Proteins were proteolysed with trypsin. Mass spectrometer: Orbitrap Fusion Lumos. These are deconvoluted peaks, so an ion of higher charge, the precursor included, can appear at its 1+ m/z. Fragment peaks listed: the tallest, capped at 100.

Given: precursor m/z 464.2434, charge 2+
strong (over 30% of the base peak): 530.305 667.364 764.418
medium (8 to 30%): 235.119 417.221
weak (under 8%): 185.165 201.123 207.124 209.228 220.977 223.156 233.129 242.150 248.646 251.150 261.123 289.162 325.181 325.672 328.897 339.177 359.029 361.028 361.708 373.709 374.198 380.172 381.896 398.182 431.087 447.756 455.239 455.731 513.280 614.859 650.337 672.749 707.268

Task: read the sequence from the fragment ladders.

Precursor m/z 464.2434 at 2+ works out to 926.472 Da neutral mass.

y ions in order from the C-terminus, measured from water plus a proton (19.018):
y2 289.162: +270.144 = a gap that could be N + R
y3 417.221: +128.059 = Q
y4 530.305: +113.084 = L/I
y5 667.364: +137.059 = H
y6 764.418: +97.054 = P
From the last y ion up to MH+: 163.06 = Y

The b ladder begins at 1.007 (a proton) and is read from the N-terminus:
b2 261.123: +260.116 = a gap that could be L/I + M(+15.99), or P + Y
b3 398.182: +137.059 = H

Sequence with mass gaps: YPHLQ[270.144 Da]. Leu and Ile weigh the same, so both are written L.

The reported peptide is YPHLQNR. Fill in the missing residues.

NR accounts for the 270.144 gap (calc. 270.144).
The whole peptide comes to 926.472 Da, against 926.472 measured.

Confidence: 0.99
Identified fragments: [(207.124, "int. PH-CO"), (223.156, "int. HL-CO"), (233.129, "a2"), (235.119, "int. PH"), (242.150, "int. LQ"), (251.150, "int. HL"), (261.123, "b2"), (289.162, "y2"), (325.672, "y5-NH3++"), (374.198, "y6-NH3++"), (380.172, "b3-H2O"), (398.182, "b3"), (417.221, "y3"), (455.239, "precursor-H2O++"), (455.731, "precursor-NH3++"), (513.280, "y4-NH3"), (530.305, "y4"), (650.337, "y5-NH3"), (667.364, "y5"), (764.418, "y6")]